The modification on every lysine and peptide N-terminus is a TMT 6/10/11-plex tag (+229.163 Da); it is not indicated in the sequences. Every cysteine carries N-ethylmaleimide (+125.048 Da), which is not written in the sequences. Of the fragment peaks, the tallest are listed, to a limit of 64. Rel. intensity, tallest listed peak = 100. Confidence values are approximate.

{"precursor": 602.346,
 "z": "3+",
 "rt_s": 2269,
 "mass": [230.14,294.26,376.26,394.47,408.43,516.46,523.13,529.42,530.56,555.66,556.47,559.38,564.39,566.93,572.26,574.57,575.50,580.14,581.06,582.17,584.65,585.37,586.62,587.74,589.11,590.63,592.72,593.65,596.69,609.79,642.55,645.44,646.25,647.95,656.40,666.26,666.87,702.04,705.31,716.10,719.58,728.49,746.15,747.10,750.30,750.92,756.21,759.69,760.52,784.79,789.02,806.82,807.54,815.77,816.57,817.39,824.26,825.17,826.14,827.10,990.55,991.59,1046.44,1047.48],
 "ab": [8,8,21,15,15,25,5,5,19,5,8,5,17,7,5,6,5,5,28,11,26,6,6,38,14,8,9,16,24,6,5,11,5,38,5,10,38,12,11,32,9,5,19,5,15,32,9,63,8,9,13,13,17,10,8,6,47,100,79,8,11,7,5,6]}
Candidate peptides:
1. KCPFTGNVSIR, 98%
Modified residues: only the fixed ones | Formula: C75[13C]8H135N19[15N]2O21S | Calculated monoisotopic mass: 1804.0071 Da | Cleavages seen: 7 of 10 | Measured neutral mass: 1804.016 Da | Order not fixed by the main ion series: P3-F4, G6-N7, I10-R11
Explained peaks: y6 at 645.44, y9 at 990.55, b1^2 at 294.26, b2^2 at 408.43, b4^2 at 530.56, b5^2 at 581.06, b7^2 at 666.26, b8^2 at 716.10, b9^2 at 759.69, y7-H2O at 728.49, a1 at 559.38, precursor-H2O^3 at 596.69, y6+i at 646.25, y9+i at 991.59

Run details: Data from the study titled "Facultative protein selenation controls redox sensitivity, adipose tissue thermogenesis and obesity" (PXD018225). Species of origin: Mus musculus. Protein cleavage by trypsin. Fragment spectra were generated by CID and measured on LTQ Orbitrap Velos. Expect fragment mass errors of up to 0.5 m/z.